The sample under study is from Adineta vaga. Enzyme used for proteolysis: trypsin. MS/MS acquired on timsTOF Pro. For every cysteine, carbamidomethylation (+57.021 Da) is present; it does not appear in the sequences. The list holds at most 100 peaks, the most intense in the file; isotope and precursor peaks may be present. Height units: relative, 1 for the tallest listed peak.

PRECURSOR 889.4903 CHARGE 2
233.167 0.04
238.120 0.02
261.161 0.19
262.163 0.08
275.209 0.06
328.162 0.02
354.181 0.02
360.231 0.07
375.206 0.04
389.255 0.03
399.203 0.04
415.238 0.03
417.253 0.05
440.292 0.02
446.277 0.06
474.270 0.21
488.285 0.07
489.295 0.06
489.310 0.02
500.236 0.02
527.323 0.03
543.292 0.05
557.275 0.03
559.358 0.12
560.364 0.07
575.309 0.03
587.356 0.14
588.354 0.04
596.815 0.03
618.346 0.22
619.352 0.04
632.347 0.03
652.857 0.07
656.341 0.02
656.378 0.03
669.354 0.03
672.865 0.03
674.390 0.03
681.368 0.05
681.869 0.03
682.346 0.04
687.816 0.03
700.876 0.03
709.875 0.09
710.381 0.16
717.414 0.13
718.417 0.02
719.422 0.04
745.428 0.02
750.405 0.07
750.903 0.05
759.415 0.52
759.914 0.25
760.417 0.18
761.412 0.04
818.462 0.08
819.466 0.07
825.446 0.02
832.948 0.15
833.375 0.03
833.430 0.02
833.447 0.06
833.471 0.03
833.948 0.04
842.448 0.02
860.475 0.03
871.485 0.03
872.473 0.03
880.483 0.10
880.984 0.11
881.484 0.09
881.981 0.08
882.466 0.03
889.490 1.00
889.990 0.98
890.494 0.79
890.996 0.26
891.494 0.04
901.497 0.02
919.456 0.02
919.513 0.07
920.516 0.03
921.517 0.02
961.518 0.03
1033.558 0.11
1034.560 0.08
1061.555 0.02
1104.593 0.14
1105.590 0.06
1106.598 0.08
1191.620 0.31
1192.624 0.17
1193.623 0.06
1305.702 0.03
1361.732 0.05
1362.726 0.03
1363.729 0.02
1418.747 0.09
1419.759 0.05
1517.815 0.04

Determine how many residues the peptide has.
17 residues.

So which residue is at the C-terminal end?
Lysine, symbol K.

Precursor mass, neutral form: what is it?
Taking the proton mass 1.00728 off the m/z and then multiplying by 2 gives 1776.966 Da.

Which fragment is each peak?
y2	275.209
y4	489.310
y5	618.346
y6	717.414
y7	818.462
y8	919.513
y9	1033.558
y10	1104.593
y11	1191.620
y12 2+	652.857
y13	1361.732
y13 2+	681.368
y14	1418.747
y14 2+	709.875
y15	1517.815
y15 2+	759.415
y16 2+	832.948
b2	261.161
b3	360.231
b4	417.253
b5	474.270
b6	587.356
b7	674.390
b8	745.428
b11	1061.555
y8-H2O	901.497
y13-NH3 2+	672.865
y14-H2O 2+	700.876
y15-H2O 2+	750.405
b7-H2O	656.378
b9-NH3	842.448
a2	233.167
a4	389.255
a5	446.277
a6	559.358
precursor-H2O 2+	880.483
precursor-NH3 2+	880.984
precursor 2+	889.490
b2 isotope	262.163
a6 isotope	560.364
y5 isotope	619.352
y13 2+ isotope	681.869
y14 2+ isotope	710.381
y6 isotope	718.417
y15-H2O 2+ isotope	750.903
y15 2+ isotope	759.914
y15 2+ 2nd isotope	760.417
y7 isotope	819.466
y16 2+ isotope	833.447
y16 2+ 2nd isotope	833.948
precursor-NH3 2+ isotope	881.484
precursor-NH3 2+ 2nd isotope	881.981
precursor 2+ isotope	889.990
precursor 2+ 2nd isotope	890.494
precursor 2+ 3rd isotope	890.996
y8 isotope	920.516
y8 2nd isotope	921.517
y9 isotope	1034.560
y10 isotope	1105.590
y10 2nd isotope	1106.598
y11 isotope	1192.624
y11 2nd isotope	1193.623
y13 isotope	1362.726
y13 2nd isotope	1363.729
y14 isotope	1419.759

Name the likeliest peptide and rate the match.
{"IFVGGLSANTTVEDVKK": 0.99}

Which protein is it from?
RRM domain-containing protein (EDS130_LOCUS36964, A0A815LTC6, Adineta ricciae), residues 190 to 206 (other genes whose proteins hold it: 15).

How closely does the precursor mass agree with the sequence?
Calc. m/z 889.4884, error +2.2 ppm.

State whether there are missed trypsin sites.
Yes, 1; the enzyme did not cut after K16.

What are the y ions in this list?
y2, y4, y5, y6, y7, y8, y9, y10, y11, y12, y13, y14, y15 and y16.